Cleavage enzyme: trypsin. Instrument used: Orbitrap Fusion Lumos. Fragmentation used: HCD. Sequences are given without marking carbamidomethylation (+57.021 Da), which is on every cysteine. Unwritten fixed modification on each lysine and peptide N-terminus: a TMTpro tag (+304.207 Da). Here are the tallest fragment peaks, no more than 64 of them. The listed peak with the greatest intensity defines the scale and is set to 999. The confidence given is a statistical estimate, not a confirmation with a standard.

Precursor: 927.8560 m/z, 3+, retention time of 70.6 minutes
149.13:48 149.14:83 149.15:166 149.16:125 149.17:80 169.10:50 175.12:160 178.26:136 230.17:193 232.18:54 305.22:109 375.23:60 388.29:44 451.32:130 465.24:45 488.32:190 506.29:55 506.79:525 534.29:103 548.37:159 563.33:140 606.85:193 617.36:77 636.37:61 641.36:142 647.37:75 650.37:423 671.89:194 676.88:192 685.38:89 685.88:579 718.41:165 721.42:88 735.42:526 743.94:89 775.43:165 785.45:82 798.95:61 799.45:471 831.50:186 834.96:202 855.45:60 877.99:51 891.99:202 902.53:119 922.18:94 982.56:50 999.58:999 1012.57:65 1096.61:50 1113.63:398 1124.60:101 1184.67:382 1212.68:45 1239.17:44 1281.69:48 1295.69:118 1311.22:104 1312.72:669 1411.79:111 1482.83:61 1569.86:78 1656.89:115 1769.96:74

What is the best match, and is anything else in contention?
CKDISSAVQANPALTELSLR
Certainty: very high
Alternative assignments: none

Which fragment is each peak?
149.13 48 ?
149.14 83 ?
149.15 166 ?
149.16 125 ?
149.17 80 ?
169.10 50 int. PA
175.12 160 y1
178.26 136 ?
230.17 193 ?
232.18 54 ?
305.22 109 cleaved tag
375.23 60 y3
388.29 44 ?
451.32 130 ?
465.24 45 b1
488.32 190 y4
506.29 55 ?
506.79 525 b3++
534.29 103 ?
548.37 159 ?
563.33 140 b4++
606.85 193 b5++
617.36 77 y5
636.37 61 ?
641.36 142 b6-H2O++
647.37 75 ?
650.37 423 b6++
671.89 194 ?
676.88 192 b7-H2O++
685.38 89 ?
685.88 579 b7++
718.41 165 y6
721.42 88 ?
735.42 526 b8++
743.94 89 ?
775.43 165 ?
785.45 82 ?
798.95 61 ?
799.45 471 b9++
831.50 186 y7
834.96 202 b10++
855.45 60 ?
877.99 51 ?
891.99 202 b11++
902.53 119 y8
922.18 94 precursor-NH3+++
982.56 50 y9-NH3
999.58 999 y9
1012.57 65 b3
1096.61 50 y10-NH3
1113.63 398 y10
1124.60 101 ?
1184.67 382 y11
1212.68 45 ?
1239.17 44 b18-NH3++
1281.69 48 ?
1295.69 118 y12-NH3
1311.22 104 ?
1312.72 669 y12
1411.79 111 y13
1482.83 61 y14
1569.86 78 y15
1656.89 115 y16
1769.96 74 y17

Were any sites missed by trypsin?
It contains 1, located after K2.

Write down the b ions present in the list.
b1, b3, b4, b5, b6, b7, b8, b9, b10 and b11.